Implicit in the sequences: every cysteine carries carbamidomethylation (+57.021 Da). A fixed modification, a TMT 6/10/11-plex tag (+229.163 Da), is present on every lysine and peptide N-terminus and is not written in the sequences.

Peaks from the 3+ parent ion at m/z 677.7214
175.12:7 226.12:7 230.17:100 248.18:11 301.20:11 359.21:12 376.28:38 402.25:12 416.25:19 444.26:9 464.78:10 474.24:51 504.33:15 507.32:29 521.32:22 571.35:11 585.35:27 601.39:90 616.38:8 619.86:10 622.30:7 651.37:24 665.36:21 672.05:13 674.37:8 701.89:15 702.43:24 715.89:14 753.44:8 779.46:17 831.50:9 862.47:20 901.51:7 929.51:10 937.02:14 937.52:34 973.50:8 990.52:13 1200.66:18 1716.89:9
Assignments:
y1 +K: 376.28
y2 +Q: 504.33
y3 +P: 601.39
y3++: 301.20
y4 +T: 702.43
y5 +C: 862.47
y6 +Q: 990.52
y8 +PI: 1200.66
y9++ +K: 779.46
b1 +E: 359.21
b2 +D: 474.24
b3 +K: 831.50
b3++: 416.25
b4++ +P: 464.78
b5++ +I: 521.32
b6++ +Q: 585.35
b7++ +C: 665.36
b8++ +T: 715.89
y6-NH3: 973.50
parent-NH3+++: 672.05
PQ internal: 226.12
whole tag: 230.17
Putative peptide: EDKPIQCTPQK
Match probability: 0.99
Competing matches: n/a
Calculated mass: 2030.1439 Da; Explained intensity: 70%; Bond coverage: 10 of 10; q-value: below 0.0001; Organism: Homo sapiens; Observed mass: 2030.142 Da; Order taken from the database: none

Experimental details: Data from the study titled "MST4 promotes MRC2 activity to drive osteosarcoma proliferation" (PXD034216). The sample comes from Homo sapiens. Conditions of this sample: strain: SaOS-2; material: osteosarcoma cells; tmt mix: MST4 overexpression and empty vector control, three replicates each. Digestion: trypsin. The spectra come from Orbitrap Fusion, and fragmentation was by HCD.